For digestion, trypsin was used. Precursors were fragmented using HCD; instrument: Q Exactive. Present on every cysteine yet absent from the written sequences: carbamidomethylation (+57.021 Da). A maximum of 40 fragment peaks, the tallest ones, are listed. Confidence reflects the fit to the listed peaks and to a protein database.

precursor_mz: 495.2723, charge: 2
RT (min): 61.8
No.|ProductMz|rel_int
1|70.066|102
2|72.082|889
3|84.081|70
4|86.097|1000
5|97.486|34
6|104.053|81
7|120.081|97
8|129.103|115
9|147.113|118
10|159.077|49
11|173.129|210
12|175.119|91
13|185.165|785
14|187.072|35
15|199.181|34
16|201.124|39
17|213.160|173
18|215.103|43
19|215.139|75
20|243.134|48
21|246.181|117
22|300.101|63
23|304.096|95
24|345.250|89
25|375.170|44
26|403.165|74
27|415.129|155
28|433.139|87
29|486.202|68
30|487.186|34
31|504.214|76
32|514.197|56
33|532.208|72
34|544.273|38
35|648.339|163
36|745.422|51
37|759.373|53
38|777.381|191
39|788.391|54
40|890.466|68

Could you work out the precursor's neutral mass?
Multiplying (m/z − 1.00728) by 2 gives a neutral mass of 988.530 Da.

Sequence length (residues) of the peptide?
Length: 9 residues.

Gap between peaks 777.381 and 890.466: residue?
Taking the difference yields 113.085, in agreement with leucine or isoleucine (L/I), residue mass 113.084.

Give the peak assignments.
y1 +K	147.113
y2 +V	246.181
y3 +V	345.250
y6 +GMD	648.339
y7 +E	777.381
y8 +L	890.466
b2 +VL	213.160
y1-H2O	129.103
y7-H2O	759.373
a2	185.165
internal EG-CO	159.077
internal EG	187.072
internal DV	215.103
internal LE-CO	215.139
internal LE	243.134
internal GMD	304.096
internal GMDV	403.165
internal EGMD	433.139
Imm-V	72.082
Imm-K-NH3	84.081
Imm-L/I	86.097
Imm-M	104.053

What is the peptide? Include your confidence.
1) VLEGMDVVK - 0.99

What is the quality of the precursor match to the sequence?
The theoretical m/z is 495.2704, which gives an error of +3.8 ppm.

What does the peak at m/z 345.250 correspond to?
The peak at m/z 345.250 is assigned to y3, which represents the last 3 residues (VVK), charge 1+.

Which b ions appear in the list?
b2.

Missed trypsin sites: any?
No missed cleavages.